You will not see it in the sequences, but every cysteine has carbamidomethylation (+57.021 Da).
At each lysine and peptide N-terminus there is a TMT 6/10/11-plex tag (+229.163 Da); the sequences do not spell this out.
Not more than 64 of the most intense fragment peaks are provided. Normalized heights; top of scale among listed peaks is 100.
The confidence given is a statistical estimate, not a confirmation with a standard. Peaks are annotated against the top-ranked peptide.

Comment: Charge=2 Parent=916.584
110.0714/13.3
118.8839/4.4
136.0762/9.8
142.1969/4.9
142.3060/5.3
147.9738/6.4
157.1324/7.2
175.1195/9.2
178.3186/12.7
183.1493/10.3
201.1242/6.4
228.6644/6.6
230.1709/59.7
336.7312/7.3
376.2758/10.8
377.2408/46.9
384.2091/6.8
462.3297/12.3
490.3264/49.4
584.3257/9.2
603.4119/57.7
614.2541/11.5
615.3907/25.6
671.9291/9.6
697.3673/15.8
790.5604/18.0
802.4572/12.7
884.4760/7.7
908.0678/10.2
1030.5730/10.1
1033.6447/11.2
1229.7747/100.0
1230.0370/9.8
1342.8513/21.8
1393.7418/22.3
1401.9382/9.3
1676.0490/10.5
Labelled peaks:
376.28 → y_1
790.56 → y_3
1033.64 → y_5
1229.77 → y_7
615.39 → y_7++
1342.85 → y_8
671.93 → y_8++
377.24 → b_1
490.33 → b_2
603.41 → b_3
462.33 → a_2
908.07 → precursor-NH3++
230.17 → intact tag
Assignment: FILPVNEGKK [very strong, 99%]
Cleavages seen: 6 of 9
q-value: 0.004
Protein match: Ribosome maturation protein SBDS (SBDS, Q9Y3A5)
Measured neutral mass: 1831.153 Da
Order not shown by the fragments: P4-V5, N6-E7, G8-K9

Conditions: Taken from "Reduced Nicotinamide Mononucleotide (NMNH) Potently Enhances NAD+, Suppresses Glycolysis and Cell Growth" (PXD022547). The sample material stems from Homo sapiens. Experimental condition: material: cultured cells. The peptides come from proteins digested with trypsin. Instrument used: Orbitrap Fusion Lumos. Fragmentation used: HCD.